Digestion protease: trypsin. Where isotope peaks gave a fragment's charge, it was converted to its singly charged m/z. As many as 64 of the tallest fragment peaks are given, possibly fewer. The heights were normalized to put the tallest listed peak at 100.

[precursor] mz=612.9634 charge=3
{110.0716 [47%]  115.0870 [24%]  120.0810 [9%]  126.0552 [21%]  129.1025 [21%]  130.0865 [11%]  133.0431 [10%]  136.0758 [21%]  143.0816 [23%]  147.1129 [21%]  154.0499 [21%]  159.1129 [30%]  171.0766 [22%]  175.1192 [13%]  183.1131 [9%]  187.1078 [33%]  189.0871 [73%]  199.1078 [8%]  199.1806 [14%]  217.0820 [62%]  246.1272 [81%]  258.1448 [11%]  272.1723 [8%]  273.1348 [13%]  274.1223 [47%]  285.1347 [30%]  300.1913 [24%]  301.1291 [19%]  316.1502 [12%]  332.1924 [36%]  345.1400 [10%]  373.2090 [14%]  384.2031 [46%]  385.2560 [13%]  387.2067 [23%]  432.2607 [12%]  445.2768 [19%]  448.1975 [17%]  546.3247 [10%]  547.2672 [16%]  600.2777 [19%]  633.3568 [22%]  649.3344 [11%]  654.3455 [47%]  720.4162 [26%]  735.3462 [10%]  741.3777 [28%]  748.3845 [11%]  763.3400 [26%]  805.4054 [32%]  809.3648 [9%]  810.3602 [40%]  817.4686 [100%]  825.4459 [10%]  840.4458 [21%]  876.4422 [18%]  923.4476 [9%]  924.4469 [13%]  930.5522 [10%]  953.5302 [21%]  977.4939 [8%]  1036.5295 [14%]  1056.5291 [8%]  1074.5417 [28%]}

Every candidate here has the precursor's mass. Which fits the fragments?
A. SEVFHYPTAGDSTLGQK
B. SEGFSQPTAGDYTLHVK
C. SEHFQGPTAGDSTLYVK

SEVFHYPTAGDSTLGQK, candidate A.

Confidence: very strong, 99%
Identified fragments:
ion	m/z
y1	147.1129
y3	332.1924
y4	445.2768
y5	546.3247
y6	633.3568
y7	748.3845
y8	805.4054
y9	876.4422
y10	977.4939
y11	1074.5417
b2	217.0820
b3	316.1502
b5	600.2777
b6	763.3400
y1-H2O	129.1025
y1-NH3	130.0865
y2-NH3	258.1448
y11-H2O	1056.5291
a2	189.0871
a6	735.3462
int. TAGD	345.1400
int. VFH	384.2031
int. FHY	448.1975
int. VFHY	547.2672
imm H	110.0716
imm F	120.0810
imm Y	136.0758